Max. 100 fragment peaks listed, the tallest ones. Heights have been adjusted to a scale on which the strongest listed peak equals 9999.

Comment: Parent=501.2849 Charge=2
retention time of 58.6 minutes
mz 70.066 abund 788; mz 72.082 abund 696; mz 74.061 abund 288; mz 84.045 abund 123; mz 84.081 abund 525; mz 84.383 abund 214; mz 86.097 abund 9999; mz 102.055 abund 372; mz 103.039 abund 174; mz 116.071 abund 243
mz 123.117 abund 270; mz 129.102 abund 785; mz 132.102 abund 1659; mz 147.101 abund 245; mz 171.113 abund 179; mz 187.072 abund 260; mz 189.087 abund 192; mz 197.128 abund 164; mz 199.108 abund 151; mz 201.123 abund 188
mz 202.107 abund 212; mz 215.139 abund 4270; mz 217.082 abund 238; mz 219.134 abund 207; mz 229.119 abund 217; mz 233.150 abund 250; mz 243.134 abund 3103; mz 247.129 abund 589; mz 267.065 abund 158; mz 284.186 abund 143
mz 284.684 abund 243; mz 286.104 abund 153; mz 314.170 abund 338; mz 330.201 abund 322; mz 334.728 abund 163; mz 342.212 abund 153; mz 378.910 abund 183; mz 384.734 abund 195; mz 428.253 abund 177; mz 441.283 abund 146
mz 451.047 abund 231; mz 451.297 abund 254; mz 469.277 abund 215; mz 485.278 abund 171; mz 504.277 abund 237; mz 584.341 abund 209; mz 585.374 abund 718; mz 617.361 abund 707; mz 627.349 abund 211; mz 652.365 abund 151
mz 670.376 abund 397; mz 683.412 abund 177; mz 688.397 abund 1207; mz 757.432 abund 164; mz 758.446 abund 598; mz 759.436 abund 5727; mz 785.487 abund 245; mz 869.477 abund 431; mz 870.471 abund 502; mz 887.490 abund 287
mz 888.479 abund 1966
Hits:
#1 IEAALRESL [0.99]
Chemical formula: C43H76N12O15
Calculated mass: 1000.5553 Da
Error: -0.1 ppm
Intensity explained: 71%
Bond coverage: 7 of 8
Source protein: G1/S-specific cyclin-D3 (CCND3, P30281)
Residues: 247-255
Taxon: Homo sapiens
Ion assignments:
* 132.10 = y1
* 219.13 = y2
* 504.28 = y4
* 617.36 = y5
* 688.40 = y6
* 759.44 = y7
* 888.48 = y8
* 243.13 = b2
* 314.17 = b3
* 870.47 = b8
* 201.12 = y2-H2O
* 215.14 = a2
* 189.09 = int ES-CO
* 217.08 = int ES
* 84.05 = E-H2O immonium
* 86.10 = L/I immonium
* 102.06 = E immonium

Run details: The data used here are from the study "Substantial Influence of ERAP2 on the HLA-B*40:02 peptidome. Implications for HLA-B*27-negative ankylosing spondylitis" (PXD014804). Material from Homo sapiens was analysed. Sample conditions: strain: HMy2.C1R transfected with HLA-B*40:02; material: B lymphoblastoid cells; extract: HLA class I-bound peptides (W6/32 immunoaffinity, acid elution). Measurement was carried out with no protease digestion. Instrument used: Q Exactive. Fragmentation used: HCD.